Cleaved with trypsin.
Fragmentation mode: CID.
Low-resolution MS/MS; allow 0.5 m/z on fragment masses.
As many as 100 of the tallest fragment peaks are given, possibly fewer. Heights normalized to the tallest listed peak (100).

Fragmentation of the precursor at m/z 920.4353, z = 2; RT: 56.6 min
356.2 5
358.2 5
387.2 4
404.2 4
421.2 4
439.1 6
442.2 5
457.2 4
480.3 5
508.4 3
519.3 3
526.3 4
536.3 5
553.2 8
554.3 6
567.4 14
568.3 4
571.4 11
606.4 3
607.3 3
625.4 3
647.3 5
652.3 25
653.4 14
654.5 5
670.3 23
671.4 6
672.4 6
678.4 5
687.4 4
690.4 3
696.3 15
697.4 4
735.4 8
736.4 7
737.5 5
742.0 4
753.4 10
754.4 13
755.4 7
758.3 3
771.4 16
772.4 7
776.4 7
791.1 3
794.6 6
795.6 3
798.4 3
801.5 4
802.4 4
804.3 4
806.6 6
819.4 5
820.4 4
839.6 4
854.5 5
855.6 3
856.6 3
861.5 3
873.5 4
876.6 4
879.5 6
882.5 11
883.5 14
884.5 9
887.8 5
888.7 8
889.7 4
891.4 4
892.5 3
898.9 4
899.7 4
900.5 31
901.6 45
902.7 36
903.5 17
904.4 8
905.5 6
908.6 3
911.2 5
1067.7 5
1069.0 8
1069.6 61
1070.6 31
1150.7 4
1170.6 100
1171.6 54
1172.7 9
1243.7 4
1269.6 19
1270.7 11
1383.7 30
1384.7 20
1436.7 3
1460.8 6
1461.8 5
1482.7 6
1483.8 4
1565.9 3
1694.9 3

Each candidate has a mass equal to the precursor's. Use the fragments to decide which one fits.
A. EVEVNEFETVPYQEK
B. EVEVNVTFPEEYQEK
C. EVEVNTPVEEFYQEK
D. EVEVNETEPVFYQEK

B, which is EVEVNVTFPEEYQEK.

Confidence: very high, 99%
Identified fragments: y3 = 404.2 | y4 = 567.4 | y5 = 696.3 | y8 = 1069.6 | y9 = 1170.6 | y10 = 1269.6 | y11 = 1383.7 | y12 = 1482.7 | y12^2 = 742.0 | b3 = 358.2 | b4 = 457.2 | b5 = 571.4 | b6 = 670.3 | b7 = 771.4 | b12 = 1436.7 | y3-NH3 = 387.2 | y5-H2O = 678.4 | b5-H2O = 553.2 | b6-H2O = 652.3 | b7-H2O = 753.4 | b7-NH3 = 754.4 | b8-H2O = 900.5 | b8-NH3 = 901.6 | y4 isotope = 568.3 | b6 isotope = 671.4 | y5 isotope = 697.4 | b7-NH3 isotope = 755.4 | b7 isotope = 772.4 | y8 isotope = 1070.6 | y9 isotope = 1171.6 | y10 isotope = 1270.7 | y11 isotope = 1384.7 | y12 isotope = 1483.8